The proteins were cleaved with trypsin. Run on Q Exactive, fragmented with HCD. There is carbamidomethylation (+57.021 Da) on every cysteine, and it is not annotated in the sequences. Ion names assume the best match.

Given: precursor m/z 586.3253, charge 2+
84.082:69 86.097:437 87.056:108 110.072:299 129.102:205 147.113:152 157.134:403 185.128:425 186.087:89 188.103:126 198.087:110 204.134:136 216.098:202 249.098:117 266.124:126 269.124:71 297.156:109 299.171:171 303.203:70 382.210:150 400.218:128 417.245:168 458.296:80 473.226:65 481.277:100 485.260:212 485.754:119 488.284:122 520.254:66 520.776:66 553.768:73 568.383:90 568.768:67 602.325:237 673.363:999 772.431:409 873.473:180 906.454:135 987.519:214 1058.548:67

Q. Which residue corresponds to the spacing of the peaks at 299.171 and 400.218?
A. The gap is 101.047, which matches threonine (T), residue mass 101.048.

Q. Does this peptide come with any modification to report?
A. Modifications to report: none.

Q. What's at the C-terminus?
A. Lysine, i.e. K.

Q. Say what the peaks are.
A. y_1 = 147.11, y_2 = 204.13, y_3 = 303.20, y_5 = 417.25, y_6 = 488.28, y_7 = 602.33, y_8 = 673.36, y_9 = 772.43, y_10 = 873.47, y_11 = 987.52, b_2 = 185.13, b_3 = 299.17, b_4 = 400.22, y_1-H2O = 129.10, y_11-H2O²⁺ = 485.26, y_11-NH3²⁺ = 485.75, y_12-H2O²⁺ = 520.78, b_4-H2O = 382.21, b_5-H2O = 481.28, a_2 = 157.13, int. AN = 186.09, int. NT-CO = 188.10, int. NT-H2O = 198.09, int. NT = 216.10, imm K-NH3 = 84.08, imm L/I = 86.10, imm N = 87.06

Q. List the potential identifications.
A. LANTVANAGGVGK
Certainty: very high, 99%

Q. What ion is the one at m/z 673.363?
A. m/z 673.363 is assigned as y_8, that is, the last 8 residues (ANAGGVGK), charge 1+.

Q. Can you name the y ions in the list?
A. y1, y2, y3, y5, y6, y7, y8, y9, y10 and y11.

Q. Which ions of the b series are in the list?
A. b2, b3 and b4.

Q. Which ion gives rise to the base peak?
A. mz=673.363; ion=y_8; description=the last 8 residues (ANAGGVGK), charge 1+